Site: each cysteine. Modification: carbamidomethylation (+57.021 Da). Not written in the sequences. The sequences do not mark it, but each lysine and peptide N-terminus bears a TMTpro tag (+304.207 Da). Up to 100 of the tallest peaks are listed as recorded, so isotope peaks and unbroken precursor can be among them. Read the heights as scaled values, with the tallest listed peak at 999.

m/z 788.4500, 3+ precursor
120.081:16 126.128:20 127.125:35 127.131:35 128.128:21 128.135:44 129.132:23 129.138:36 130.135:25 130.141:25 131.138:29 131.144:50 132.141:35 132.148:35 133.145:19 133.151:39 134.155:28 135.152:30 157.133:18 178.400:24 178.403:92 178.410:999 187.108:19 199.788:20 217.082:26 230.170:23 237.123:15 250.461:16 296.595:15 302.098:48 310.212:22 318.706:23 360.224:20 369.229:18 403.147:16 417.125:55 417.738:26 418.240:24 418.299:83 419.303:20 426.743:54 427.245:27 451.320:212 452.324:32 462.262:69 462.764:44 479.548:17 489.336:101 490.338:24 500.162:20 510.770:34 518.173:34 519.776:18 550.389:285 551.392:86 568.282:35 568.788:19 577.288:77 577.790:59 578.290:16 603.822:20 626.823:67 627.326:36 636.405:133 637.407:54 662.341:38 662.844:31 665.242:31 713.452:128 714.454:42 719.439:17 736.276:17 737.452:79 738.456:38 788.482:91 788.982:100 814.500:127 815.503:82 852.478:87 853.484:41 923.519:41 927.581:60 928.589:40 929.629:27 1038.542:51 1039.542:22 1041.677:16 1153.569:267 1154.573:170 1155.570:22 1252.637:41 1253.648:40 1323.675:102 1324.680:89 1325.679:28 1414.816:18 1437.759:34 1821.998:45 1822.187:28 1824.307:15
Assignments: 451.320 -> y1, 550.389 -> y2, 713.452 -> y3, 814.500 -> y4, 927.581 -> y5, 418.299 -> b1, 489.336 -> b2, 636.405 -> b3, 737.452 -> b4, 852.478 -> b5, 923.519 -> b6, 1038.542 -> b7, 1153.569 -> b8, 1252.637 -> b9, 1323.675 -> b10, 719.439 -> b4-H2O, 217.082 -> int. TD, 302.098 -> int. DAD, 403.147 -> int. TDAD, 417.125 -> int. DADD, 120.081 -> imm. F, 126.128 -> reporter ion, 127.125 -> reporter ion, 127.131 -> reporter ion, 128.128 -> reporter ion, 128.135 -> reporter ion, 129.132 -> reporter ion, 129.138 -> reporter ion, 130.135 -> reporter ion, 130.141 -> reporter ion, 131.138 -> reporter ion, 131.144 -> reporter ion, 132.141 -> reporter ion, 132.148 -> reporter ion, 133.145 -> reporter ion, 133.151 -> reporter ion, 134.155 -> reporter ion, 135.152 -> reporter ion, 419.303 -> b1 isotope, 452.324 -> y1 isotope, 490.338 -> b2 isotope, 551.392 -> y2 isotope, 637.407 -> b3 isotope, 714.454 -> y3 isotope, 738.456 -> b4 isotope, 815.503 -> y4 isotope, 853.484 -> b5 isotope, 928.589 -> y5 isotope, 1039.542 -> b7 isotope, 1154.573 -> b8 isotope, 1155.570 -> b8 2nd isotope, 1253.648 -> b9 isotope, 1324.680 -> b10 isotope, 1325.679 -> b10 2nd isotope
Interpretation: IAFTDADDVAILTYVK
Confidence: almost certain
Intensity explained: 57% | Backbone bonds with an ion: 15 of 15 | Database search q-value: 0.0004 | Protein match: Telomeric repeat-binding factor 2-interacting protein 1 (TERF2IP, Q9NYB0) | Taxon: Homo sapiens | Precursor neutral mass: 2362.328 Da

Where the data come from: The sample was taken from Homo sapiens. Experimental condition: strain: HCT116; material: cell lysate; extract: soluble fraction after 48-58 °C heat gradient; multiplexed treatments: water control, O-acetyl-ADP-ribose, ADP-ribose, nicotinamide, NAD, AMP (1 mM each). The enzyme used for digestion was trypsin. Peptides were fragmented with HCD and the spectra were recorded on Orbitrap Fusion Lumos.